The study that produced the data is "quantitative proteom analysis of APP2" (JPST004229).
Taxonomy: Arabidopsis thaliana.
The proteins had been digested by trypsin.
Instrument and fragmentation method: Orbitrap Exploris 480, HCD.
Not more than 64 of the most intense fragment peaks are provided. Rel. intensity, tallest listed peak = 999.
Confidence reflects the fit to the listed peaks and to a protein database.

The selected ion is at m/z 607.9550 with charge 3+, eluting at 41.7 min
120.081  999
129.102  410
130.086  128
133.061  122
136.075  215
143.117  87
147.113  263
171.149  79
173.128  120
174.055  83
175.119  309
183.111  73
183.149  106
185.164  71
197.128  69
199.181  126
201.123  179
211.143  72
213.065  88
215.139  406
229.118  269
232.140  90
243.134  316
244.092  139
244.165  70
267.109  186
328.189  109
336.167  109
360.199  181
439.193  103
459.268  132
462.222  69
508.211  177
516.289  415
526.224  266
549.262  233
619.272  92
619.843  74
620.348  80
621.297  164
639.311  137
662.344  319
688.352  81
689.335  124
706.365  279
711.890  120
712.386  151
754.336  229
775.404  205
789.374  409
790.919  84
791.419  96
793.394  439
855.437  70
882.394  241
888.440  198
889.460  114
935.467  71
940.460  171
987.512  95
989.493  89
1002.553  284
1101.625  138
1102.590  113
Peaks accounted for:
- y1+, 175.119
- y3+, 360.199
- y4+, 459.268
- y5+, 516.289
- y6+, 706.365
- y7+, 793.394
- y8+, 940.460
- b2+, 267.109
- b4+, 439.193
- b5+, 526.224
- b6+, 639.311
- b7+, 754.336
- b8+, 882.394
- y6-NH3+, 689.335
- y8-NH3++, 462.222
- b5-H2O+, 508.211
- b6-H2O+, 621.297
- internal SI-CO, 173.128
- internal SI-H2O, 183.111
- internal SI, 201.123
- internal ID, 229.118
- internal DQ, 244.092
- imm. F, 120.081
Likeliest peptide: HETASIDQFSW(kyn)GVANR, 90%
Mods: oxidation to kynurenine on W11
Molecular formula: C78H116N24O27
Precursor mass error: -0.6 ppm
Bond coverage: 12 of 15
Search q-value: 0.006
Measured neutral mass: 1820.843 Da